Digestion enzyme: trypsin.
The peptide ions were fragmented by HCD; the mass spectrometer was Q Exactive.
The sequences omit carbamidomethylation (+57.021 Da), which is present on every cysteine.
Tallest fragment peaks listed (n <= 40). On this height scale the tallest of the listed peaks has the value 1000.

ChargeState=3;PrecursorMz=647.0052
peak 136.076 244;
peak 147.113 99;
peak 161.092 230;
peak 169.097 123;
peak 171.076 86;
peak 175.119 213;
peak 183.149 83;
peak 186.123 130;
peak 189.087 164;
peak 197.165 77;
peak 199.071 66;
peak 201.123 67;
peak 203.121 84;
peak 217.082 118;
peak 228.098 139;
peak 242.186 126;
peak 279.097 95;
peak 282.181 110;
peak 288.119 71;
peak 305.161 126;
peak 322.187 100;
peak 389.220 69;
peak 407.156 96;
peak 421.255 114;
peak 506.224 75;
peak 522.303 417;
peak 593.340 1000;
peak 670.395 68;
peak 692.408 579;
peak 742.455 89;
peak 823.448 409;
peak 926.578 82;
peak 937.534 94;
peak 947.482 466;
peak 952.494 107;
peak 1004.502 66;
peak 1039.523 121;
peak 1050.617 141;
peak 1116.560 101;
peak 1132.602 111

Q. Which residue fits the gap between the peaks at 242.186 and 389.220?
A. Between the peaks lies a gap of 147.034, matching methionine (M) with oxidation, for which the residue mass is 147.035.

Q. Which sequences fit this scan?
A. LKM(ox)PLATESEMVATVFR [secure]

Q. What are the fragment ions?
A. y1+ 175.12, int(ES-CO) 189.09, int(ES-H2O) 199.07, int(TV) 201.12, int(ES) 217.08, b2+ 242.19, int(PLA) 282.18, y2-NH3+ 305.16, y2+ 322.19, b3+ 389.22, y3+ 421.26, y4+ 522.30, y5+ 593.34, b6+ 670.40, y6+ 692.41, y7+ 823.45, y8+ 952.49, y9+ 1039.52, b10+ 1116.56

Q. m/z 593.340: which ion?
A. Peak at m/z 593.340, assigned y5+: the last 5 residues (ATVFR), charge 1+.

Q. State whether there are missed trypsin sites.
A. After K2; 1 in total.

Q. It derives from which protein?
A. Beta-lactamase domain protein (Cthe_1485, A3DFI5, Acetivibrio thermocellus), residues 301 to 317.

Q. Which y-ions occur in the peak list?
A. y1, y2, y3, y4, y5, y6, y7, y8 and y9.